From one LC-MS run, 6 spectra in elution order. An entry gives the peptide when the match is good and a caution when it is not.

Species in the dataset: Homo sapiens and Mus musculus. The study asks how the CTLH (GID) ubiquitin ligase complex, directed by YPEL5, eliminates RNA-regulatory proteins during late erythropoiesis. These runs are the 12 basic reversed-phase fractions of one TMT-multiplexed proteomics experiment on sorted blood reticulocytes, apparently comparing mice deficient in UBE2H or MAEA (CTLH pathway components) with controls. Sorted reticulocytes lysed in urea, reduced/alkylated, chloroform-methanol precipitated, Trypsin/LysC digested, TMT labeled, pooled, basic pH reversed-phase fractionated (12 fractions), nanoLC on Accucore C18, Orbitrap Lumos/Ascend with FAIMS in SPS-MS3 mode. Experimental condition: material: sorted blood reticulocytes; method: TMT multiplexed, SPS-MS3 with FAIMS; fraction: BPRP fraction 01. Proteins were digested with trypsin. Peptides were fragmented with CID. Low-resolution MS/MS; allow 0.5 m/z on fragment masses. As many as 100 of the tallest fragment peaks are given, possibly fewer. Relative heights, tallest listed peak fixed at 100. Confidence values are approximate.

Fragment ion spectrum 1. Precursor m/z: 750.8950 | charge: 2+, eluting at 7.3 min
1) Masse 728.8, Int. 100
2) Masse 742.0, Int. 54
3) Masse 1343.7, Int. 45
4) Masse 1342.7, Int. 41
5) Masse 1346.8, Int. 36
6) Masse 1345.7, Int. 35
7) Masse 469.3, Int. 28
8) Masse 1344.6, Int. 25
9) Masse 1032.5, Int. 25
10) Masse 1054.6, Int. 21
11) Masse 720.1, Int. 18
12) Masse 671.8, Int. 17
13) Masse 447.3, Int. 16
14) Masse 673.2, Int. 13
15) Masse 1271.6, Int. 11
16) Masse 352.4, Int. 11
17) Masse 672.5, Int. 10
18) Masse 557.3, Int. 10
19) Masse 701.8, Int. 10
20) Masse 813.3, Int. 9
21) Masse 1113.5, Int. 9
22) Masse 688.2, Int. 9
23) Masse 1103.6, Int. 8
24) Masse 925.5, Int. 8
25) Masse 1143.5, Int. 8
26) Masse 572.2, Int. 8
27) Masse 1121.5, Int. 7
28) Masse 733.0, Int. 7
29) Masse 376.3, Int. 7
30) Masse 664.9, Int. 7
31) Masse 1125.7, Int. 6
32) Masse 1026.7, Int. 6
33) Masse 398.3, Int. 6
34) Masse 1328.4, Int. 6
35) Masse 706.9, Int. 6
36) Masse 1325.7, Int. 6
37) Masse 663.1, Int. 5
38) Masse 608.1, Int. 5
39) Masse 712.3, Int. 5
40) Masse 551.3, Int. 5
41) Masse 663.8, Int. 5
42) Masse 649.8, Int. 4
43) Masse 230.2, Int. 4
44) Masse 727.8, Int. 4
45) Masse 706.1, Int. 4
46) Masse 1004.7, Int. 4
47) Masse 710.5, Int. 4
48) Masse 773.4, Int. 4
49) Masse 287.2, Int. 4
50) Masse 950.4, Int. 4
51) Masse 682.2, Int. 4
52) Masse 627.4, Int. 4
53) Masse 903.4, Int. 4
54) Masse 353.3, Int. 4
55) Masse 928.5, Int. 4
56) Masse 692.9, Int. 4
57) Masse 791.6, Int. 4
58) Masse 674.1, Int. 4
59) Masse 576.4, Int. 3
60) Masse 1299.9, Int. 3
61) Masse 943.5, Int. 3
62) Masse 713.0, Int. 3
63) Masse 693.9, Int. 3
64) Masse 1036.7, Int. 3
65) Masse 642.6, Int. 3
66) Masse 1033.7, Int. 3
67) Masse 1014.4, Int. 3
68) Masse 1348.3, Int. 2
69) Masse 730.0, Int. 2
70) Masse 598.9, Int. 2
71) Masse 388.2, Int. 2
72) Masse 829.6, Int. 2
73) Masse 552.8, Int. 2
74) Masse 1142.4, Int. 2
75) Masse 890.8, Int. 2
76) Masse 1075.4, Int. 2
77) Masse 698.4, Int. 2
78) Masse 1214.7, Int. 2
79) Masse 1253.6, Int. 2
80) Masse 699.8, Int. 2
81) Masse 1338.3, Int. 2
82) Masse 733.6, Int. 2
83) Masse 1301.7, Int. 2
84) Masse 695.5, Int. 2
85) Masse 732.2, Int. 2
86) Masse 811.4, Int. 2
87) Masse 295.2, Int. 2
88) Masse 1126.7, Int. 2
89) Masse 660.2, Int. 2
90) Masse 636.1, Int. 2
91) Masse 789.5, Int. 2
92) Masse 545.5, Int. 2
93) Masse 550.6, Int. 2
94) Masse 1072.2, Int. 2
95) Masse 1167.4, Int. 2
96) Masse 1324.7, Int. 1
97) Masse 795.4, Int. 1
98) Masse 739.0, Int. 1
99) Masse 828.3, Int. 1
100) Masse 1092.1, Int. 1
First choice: (+229.16)-GTYHTNEAK(+229.16) with a sodium ion in place of a proton (+21.982 Da); the site is not settled
Conf.: high
Close rivals: none
Ions assigned: 742.0 = prec-H2O(2+) | 1054.6 = b7 | 447.3 = y2 | 557.3 = y7(2+) | 813.3 = y5 | 1113.5 = y7 | 688.2 = b4 | 376.3 = y1 | 712.3 = y4 | 551.3 = b3 | 287.2 = b1 | 950.4 = y6 | 903.4 = b6 | 388.2 = b2

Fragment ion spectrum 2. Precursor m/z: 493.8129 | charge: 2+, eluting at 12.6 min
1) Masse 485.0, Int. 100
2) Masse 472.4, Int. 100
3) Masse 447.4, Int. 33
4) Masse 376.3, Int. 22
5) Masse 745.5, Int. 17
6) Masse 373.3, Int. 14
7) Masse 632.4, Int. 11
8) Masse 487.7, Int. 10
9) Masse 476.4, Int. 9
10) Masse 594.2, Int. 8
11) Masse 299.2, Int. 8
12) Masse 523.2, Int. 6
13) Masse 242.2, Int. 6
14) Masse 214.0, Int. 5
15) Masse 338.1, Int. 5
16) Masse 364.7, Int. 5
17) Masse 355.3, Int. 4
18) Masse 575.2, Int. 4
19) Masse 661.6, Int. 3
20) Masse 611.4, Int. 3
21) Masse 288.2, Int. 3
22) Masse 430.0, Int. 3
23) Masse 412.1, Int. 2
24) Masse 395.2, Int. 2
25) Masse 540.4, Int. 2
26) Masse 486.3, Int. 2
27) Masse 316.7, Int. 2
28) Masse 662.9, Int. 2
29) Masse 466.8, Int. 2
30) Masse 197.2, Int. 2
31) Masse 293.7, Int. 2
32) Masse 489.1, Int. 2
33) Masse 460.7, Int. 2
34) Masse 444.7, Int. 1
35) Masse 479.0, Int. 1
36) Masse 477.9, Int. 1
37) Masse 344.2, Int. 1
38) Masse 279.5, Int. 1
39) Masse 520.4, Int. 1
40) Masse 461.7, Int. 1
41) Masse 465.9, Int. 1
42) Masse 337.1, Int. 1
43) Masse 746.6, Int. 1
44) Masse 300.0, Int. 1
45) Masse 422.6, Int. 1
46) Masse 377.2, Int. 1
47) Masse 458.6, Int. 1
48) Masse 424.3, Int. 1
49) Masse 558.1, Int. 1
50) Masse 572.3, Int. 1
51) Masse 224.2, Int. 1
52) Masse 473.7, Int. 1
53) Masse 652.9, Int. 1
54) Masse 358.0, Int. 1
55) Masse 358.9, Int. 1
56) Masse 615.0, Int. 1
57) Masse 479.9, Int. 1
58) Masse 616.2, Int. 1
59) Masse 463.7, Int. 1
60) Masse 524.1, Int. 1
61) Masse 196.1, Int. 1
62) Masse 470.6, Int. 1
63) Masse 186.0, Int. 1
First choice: QILGQAK(+229.16)
Conf.: moderate
Close rivals: QIIGQAK(+229.16) [very low]
Mass alone cannot separate the I and L versions.
Ions assigned under the best match: 485.0 = prec-H2O(2+) | 447.4 = y2 | 376.3 = y1 | 745.5 = y5 | 373.3 = y5(2+) | 632.4 = y4 | 242.2 = b2 | 338.1 = b3-NH3 | 355.3 = b3 | 611.4 = b6 | 430.0 = y6(2+) | 395.2 = b4-NH3 | 540.4 = b5 | 746.6 = y5 M+1 | 377.2 = y1 M+1

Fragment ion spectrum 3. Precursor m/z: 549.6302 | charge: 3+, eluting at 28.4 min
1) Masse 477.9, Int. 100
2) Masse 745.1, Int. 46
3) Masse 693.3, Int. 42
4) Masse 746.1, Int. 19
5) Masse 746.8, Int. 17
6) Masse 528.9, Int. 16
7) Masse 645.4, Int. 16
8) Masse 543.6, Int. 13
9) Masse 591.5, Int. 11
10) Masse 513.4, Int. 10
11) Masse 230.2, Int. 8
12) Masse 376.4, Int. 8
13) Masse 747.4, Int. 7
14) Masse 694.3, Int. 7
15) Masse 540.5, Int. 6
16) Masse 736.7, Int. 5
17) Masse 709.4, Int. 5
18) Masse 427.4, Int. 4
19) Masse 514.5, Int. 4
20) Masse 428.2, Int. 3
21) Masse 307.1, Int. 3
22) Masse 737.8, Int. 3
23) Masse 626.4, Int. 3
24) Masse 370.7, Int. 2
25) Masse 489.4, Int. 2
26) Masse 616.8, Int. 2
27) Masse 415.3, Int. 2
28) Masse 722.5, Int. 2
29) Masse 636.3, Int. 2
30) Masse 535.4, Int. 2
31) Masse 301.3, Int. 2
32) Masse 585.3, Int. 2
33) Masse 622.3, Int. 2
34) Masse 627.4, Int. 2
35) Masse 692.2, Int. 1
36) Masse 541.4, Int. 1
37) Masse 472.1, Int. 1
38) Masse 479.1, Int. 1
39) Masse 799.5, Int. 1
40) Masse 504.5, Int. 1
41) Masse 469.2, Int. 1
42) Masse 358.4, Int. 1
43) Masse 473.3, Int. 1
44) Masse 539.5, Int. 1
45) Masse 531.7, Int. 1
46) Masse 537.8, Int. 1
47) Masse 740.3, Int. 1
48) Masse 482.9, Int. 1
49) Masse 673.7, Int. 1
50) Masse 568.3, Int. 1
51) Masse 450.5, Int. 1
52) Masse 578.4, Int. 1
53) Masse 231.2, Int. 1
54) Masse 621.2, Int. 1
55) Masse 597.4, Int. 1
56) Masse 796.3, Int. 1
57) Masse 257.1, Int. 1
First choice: (+229.16)-ANYDVLESQK(+229.16), carrying a sodium ion in place of a proton (+21.982 Da) at an undetermined site
Conf.: high
Close rivals: none
Ions assigned: 477.9 = y6(2+) | 693.3 = b4 | 528.9 = b7(2+) | 591.5 = y3 | 376.4 = y1 | 694.3 = b4 M+1 | 616.8 = y8(2+) | 415.3 = b2

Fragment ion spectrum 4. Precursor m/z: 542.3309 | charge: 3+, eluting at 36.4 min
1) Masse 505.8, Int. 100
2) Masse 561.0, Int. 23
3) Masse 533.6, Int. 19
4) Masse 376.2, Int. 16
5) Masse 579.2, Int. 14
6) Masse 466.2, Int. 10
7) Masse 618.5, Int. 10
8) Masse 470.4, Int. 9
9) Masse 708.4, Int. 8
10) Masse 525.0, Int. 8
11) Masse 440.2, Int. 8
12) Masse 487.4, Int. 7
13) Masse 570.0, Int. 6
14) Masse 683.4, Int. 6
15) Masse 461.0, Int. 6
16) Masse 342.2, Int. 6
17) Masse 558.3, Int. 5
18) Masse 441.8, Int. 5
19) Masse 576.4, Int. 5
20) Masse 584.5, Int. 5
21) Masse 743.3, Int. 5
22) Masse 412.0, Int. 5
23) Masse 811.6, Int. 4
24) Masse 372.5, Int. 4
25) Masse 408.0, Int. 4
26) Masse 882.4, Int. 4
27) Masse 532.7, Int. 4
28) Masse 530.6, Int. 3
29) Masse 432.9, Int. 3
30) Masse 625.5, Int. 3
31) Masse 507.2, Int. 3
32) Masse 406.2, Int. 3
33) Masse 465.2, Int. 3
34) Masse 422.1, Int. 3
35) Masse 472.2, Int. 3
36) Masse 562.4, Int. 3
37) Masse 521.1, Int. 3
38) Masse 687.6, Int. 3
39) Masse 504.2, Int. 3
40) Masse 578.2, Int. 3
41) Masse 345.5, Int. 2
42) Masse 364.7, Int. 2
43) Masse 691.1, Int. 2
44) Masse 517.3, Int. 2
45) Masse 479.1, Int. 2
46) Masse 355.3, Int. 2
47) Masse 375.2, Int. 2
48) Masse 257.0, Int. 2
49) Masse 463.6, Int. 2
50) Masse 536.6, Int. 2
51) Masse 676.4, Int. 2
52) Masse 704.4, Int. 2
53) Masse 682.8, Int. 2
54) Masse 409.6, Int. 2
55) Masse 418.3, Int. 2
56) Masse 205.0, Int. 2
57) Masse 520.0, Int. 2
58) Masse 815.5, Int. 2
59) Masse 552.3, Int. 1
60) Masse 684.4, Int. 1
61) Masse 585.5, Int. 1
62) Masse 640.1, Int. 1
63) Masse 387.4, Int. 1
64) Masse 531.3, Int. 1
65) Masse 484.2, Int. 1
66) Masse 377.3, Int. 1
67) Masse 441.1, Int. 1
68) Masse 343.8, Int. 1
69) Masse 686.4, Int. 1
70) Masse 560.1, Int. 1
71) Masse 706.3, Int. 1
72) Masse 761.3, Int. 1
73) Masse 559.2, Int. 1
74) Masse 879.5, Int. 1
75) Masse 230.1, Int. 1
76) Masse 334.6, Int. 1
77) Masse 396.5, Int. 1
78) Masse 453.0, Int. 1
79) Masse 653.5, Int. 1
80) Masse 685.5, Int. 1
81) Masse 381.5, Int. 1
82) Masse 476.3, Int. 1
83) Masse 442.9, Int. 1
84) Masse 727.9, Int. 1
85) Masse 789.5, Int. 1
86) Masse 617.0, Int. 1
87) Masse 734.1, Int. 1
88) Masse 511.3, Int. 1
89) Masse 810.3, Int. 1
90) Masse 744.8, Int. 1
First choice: unknown

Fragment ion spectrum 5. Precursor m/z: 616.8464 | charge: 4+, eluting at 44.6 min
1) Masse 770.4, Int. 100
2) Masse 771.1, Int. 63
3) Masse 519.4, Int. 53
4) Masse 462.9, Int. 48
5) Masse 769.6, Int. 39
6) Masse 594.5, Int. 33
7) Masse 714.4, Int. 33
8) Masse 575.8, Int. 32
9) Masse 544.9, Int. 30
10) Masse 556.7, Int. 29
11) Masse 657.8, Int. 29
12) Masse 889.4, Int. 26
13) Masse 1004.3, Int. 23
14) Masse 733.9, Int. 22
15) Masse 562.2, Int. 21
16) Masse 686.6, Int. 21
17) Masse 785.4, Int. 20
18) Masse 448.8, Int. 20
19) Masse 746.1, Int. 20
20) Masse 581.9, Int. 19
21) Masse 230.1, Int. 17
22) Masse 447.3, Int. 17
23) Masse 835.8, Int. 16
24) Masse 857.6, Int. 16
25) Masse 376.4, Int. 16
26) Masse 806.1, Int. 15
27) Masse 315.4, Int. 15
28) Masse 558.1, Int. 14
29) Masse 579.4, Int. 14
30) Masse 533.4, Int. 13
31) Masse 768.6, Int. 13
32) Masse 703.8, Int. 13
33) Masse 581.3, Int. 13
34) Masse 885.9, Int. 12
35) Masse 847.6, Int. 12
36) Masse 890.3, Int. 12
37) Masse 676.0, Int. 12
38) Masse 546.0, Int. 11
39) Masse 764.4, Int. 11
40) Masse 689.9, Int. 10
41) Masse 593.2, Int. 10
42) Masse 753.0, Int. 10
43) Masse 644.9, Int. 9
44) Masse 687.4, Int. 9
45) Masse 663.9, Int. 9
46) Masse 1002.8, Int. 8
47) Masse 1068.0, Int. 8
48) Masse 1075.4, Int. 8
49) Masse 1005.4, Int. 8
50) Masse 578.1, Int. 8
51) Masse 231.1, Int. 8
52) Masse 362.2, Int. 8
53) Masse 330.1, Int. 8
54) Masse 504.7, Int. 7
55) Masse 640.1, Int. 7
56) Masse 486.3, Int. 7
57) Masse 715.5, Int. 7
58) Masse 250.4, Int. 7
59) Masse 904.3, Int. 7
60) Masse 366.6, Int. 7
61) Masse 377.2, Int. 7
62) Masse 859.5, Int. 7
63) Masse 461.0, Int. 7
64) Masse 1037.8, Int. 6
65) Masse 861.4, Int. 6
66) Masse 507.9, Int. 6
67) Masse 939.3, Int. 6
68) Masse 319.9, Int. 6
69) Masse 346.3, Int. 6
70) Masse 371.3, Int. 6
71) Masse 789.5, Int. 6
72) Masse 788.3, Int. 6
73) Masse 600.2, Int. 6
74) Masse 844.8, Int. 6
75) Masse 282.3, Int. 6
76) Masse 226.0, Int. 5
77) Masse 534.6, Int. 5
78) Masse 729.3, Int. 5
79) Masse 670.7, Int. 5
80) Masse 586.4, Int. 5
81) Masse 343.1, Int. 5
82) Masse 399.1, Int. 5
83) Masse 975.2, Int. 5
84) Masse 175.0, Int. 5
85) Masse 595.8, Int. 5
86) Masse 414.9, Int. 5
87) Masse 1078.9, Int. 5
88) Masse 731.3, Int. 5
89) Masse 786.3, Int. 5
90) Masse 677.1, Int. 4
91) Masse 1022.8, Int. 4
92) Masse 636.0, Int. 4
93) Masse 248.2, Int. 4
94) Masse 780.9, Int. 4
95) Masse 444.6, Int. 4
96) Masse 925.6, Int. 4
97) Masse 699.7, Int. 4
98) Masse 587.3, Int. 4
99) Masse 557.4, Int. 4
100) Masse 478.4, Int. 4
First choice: (+229.16)-K(+229.16)AHEILPELVC(+57.02)C(+57.02)SAK(+229.16) with a sodium ion in place of a proton (+21.982 Da) (unlocalised)
Conf.: high
Close rivals: none
Ions assigned: 771.1 = y11(2+) | 519.4 = b5(2+) | 462.9 = b4(2+) | 714.4 = y10(2+) | 575.8 = b6(2+) | 657.8 = y9(2+) | 447.3 = y2 | 835.8 = y12(2+) | 376.4 = y1 | 806.1 = b10(2+) | 885.9 = b11(2+) | 1037.8 = b5

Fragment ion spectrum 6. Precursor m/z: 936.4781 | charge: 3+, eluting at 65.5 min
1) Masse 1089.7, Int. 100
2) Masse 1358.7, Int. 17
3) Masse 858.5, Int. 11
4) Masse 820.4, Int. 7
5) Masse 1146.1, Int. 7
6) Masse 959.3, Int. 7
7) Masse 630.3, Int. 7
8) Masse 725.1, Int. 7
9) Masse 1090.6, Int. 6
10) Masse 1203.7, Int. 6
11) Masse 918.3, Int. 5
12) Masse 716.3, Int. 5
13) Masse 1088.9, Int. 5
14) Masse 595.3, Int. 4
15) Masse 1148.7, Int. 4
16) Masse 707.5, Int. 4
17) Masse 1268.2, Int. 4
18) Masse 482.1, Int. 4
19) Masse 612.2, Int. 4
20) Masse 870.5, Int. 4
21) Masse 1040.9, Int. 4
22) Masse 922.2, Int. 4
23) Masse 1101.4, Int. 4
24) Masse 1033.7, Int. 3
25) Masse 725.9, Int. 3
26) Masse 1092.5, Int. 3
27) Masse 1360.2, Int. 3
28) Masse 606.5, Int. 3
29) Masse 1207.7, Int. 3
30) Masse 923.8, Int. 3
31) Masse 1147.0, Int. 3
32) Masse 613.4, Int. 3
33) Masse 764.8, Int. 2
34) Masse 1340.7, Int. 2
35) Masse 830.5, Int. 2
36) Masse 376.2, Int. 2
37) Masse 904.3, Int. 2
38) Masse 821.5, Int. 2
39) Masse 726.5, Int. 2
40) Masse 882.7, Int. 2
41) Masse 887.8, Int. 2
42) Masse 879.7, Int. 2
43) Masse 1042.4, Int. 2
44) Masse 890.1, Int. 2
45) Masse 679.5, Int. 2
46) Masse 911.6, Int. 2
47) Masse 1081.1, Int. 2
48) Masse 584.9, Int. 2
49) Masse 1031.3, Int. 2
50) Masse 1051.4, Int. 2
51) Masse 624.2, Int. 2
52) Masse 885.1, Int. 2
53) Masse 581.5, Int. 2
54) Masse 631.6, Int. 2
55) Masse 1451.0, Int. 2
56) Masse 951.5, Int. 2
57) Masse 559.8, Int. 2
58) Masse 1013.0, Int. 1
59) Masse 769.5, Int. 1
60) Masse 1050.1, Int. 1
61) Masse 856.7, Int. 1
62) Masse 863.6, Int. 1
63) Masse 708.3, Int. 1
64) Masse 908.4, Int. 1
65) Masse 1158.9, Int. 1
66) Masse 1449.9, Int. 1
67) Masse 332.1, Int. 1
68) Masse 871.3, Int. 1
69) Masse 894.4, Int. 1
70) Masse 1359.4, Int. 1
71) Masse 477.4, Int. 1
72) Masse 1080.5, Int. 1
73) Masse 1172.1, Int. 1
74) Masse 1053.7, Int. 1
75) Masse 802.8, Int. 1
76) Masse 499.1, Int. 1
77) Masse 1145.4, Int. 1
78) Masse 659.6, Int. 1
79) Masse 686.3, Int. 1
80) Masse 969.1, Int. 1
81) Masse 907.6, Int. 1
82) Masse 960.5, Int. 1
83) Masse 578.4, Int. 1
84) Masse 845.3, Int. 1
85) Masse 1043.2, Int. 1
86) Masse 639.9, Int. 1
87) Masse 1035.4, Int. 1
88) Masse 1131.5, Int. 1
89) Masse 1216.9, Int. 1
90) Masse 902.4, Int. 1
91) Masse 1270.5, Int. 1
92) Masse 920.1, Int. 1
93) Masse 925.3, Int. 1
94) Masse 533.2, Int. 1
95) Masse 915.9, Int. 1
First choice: NGTEDLPYAMK(+229.16)PIDYYTETK(+229.16)
Conf.: very high
Close rivals: none
Error: -0.6 ppm
Intensity explained: 52%
Ions assigned: 1089.7 = y14(2+) | 1358.7 = y9 | 858.5 = y10(2+) | 1146.1 = y15(2+) | 630.3 = b6 | 1203.7 = y16(2+) | 1148.7 = y7 | 707.5 = y4 | 1268.2 = y17(2+) | 870.5 = y5 | 1033.7 = y6 | 1092.5 = b10 | 606.5 = y3 | 1340.7 = y9-H2O | 830.5 = b13(2+) | 376.2 = y1 | 708.3 = y4 M+1